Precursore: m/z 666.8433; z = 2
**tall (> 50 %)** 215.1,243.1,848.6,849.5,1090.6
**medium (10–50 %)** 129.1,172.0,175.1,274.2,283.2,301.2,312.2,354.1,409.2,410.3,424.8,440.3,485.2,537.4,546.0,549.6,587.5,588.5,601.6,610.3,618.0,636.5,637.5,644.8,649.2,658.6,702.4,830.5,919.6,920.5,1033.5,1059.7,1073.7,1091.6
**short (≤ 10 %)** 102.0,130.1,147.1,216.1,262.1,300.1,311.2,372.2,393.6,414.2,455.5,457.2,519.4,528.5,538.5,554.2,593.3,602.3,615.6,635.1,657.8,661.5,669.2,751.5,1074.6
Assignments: 147.1 y1, 262.1 y2, 409.2 y3, 537.4 y4, 636.5 y5, 751.5 y6, 848.6 y7, 424.8 y7++, 919.6 y8, 1033.5 y9, 1090.6 y10, 546.0 y10++, 610.3 y11++, 243.1 b2, 300.1 b3, 414.2 b4, 485.2 b5, 129.1 y1-H2O, 519.4 y4-H2O, 830.5 y7-H2O, 215.1 a2, 457.2 a5, 657.8 prec-H2O++, 538.5 y4 isotope, 637.5 y5 isotope, 849.5 y7 isotope, 920.5 y8 isotope, 1091.6 y10 isotope
Proposed sequence: LEGNAPDVKFDK
Assignment confidence: 99%
Modifications: none
Backbone bonds with an ion: 11 of 11
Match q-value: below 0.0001
Taxon: Toxoplasma gondii
Measured neutral mass: 1331.672 Da
Order taken from the database: none

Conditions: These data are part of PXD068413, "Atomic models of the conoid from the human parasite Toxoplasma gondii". Sampled organism(s): Toxoplasma gondii. Cleavage enzyme: trypsin. Instrument = Orbitrap Eclipse. Fragment m/z values are accurate only to about 0.5.